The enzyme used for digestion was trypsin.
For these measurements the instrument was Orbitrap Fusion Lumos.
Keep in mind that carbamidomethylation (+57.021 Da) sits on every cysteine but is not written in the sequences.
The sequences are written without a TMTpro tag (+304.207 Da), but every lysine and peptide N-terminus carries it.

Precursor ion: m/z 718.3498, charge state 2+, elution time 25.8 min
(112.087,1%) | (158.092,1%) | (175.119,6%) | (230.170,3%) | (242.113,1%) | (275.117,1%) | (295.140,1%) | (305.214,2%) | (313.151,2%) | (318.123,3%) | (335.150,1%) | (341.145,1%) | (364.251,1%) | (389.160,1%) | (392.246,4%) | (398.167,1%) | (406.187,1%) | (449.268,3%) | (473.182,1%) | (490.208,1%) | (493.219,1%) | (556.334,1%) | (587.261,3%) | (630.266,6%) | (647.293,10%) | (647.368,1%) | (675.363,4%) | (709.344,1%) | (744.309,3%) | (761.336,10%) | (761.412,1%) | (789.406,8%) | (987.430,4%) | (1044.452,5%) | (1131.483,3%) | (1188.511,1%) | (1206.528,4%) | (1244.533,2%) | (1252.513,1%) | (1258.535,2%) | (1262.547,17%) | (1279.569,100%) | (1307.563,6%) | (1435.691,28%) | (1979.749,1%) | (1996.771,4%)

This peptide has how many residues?
Residues: 11.

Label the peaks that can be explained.
175.119 [y1 +R] | 335.150 [y2 +C] | 406.187 [y3 +A] | 493.219 [y4 +S] | 647.293 [y6 +PG] | 761.336 [y7 +N] | 987.430 [y9 +PE] | 1044.452 [y10 +G] | 392.246 [b1 +S] | 449.268 [b2 +G] | 675.363 [b4 +PE] | 789.406 [b5 +N] | 158.092 [y1-NH3] | 318.123 [y2-NH3] | 389.160 [y3-NH3] | 630.266 [y6-NH3] | 744.309 [y7-NH3] | 364.251 [a1] | 647.368 [a4] | 761.412 [a5] | 709.344 [p-H2O++] | 1435.691 [p] | 242.113 [int PGS] | 313.151 [int PGSA] | 341.145 [int PEN] | 398.167 [int GPEN] | 473.182 [int PGSAC] | 112.087 [imm. R-NH3] | 305.214 [intact tag]

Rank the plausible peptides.
SGPENPGSACR [confident, 99%]

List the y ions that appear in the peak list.
y1, y2, y3, y4, y6, y7, y9 and y10.